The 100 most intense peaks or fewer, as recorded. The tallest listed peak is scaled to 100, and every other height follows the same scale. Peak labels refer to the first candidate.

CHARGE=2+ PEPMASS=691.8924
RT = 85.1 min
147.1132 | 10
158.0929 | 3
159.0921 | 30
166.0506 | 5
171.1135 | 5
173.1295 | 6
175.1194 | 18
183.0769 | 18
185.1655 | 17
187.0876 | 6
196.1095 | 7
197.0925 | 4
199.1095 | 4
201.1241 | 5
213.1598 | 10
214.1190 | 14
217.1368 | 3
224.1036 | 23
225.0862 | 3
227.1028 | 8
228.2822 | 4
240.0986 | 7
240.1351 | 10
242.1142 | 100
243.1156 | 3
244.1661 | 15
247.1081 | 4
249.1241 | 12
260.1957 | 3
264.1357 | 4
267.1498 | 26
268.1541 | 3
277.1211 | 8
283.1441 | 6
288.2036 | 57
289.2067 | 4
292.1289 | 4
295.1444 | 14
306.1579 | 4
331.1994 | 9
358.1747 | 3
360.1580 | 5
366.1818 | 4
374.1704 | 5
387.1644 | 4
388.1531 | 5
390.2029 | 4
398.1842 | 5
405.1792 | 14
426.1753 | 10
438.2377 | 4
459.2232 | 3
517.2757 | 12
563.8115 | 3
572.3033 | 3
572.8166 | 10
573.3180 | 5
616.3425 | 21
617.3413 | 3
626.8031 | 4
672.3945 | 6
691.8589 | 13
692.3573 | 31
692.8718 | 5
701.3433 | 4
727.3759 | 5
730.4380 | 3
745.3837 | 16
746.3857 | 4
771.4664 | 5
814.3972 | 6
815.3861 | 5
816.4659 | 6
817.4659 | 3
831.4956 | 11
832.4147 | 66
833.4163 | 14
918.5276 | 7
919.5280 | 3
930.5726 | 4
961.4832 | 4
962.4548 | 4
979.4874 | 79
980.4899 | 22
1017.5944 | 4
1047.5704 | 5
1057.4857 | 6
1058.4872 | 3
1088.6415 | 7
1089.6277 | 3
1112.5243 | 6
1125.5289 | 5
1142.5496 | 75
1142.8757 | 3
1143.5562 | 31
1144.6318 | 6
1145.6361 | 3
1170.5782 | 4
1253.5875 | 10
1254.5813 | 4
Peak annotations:
mz,ion
147.11,y1+
260.20,y2+
831.50,y7+
1017.59,y9+
1088.64,y10+
295.14,b2+
366.18,b3+
267.15,a2+
268.15,a2+ M+1
Potential peptides:
* FFASVTTQQIIK [fairly confident, 90%]
Mass error: +7.0 ppm; Share of listed intensity explained: 7%; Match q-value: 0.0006; Organism: Bombyx mori; Stretches of unproven order: S4-V5, T6-I10

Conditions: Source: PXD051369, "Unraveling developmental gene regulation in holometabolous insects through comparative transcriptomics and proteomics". Sample: Bombyx mori. Sample conditions: material: whole animal; time: pupa, day 3 post-pupation; stage: pupa. Peptides were generated by digestion with trypsin. Tandem mass spectra were obtained on Orbitrap Exploris 480 by means of HCD fragmentation.